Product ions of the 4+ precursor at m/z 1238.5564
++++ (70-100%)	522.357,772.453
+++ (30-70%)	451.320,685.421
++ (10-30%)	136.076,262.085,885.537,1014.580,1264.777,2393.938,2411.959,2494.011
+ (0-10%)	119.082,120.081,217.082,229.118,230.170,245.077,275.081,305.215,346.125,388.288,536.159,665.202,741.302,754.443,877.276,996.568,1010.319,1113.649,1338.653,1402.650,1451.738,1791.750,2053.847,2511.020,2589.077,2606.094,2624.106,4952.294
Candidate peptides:
- TC(cam)NC(cam)ETEDYGEK(tmtpro)FDENDVITC(cam)FANFETDEVELSYAK(tmtpro)	90%
PTMs: carbamidomethylation on C2, carbamidomethylation on C4, a TMTpro tag on K12, carbamidomethylation on C21 and a TMTpro tag on K36
Calculated monoisotopic mass: 4950.1967 Da
Mass error: -0.0 ppm
Explained intensity: 90%
Bonds covered: 16 of 35
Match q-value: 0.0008
Organism: Rattus norvegicus
Precursor neutral mass: 4950.196 Da
Order not shown by the fragments: T1-C2, N3-C4, T6-D8, Y9-K12, F13-D14, E15-D17, T20-E29
Annotation: y2 522.357; y4 772.453; y3 685.421; y1 451.320; y6 1014.580; y5 885.537; b17 2411.959; b18-17 2494.011; immonium Y 136.076; b2 262.085; b17-18 2393.938; b18 2511.020; b12 1791.750; immonium F 120.081; b8 1010.319; b19 2624.106; b19-18 2606.094; int(TED) 346.125; y7 1113.649; b5 665.202; int(ED) 245.077; whole tag 305.215; b4 536.159; y4-18 754.443; int(EV) 229.118; b14 2053.847; y6-18 996.568; b7-18 877.276; int(TD) 217.082; int(C(cam)N) 275.081

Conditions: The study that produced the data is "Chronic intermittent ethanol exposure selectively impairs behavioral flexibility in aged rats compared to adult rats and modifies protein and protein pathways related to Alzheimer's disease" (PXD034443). Taxonomy: Rattus norvegicus. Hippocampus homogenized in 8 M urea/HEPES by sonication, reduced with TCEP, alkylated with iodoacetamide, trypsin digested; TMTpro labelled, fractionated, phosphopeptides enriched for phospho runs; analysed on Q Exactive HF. Experimental condition: material: hippocampus; time: young adult (8 weeks old at start); tmt mix: ethanol gavage and water gavage rats; fraction: 11. Digestion protease: trypsin. Recorded on Q Exactive HF.